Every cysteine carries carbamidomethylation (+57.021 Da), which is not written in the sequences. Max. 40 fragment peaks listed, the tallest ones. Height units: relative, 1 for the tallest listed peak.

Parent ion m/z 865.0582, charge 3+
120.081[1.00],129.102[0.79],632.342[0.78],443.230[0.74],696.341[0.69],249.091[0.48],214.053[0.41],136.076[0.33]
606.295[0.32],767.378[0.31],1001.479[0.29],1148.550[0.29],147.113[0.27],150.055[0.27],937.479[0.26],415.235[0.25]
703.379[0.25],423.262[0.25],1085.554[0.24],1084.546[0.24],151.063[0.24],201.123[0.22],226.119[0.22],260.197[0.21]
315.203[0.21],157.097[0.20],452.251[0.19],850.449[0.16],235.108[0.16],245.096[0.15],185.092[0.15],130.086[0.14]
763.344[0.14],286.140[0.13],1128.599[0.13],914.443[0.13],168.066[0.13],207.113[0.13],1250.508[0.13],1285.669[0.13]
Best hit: none found

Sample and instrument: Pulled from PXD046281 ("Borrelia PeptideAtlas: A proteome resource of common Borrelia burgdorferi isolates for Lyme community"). Sample from Borreliella burgdorferi. Sample conditions: run type: fraction series; strain: B31-5A4; extract: total proteome, high pH reversed-phase fractionation; fraction: fraction 10.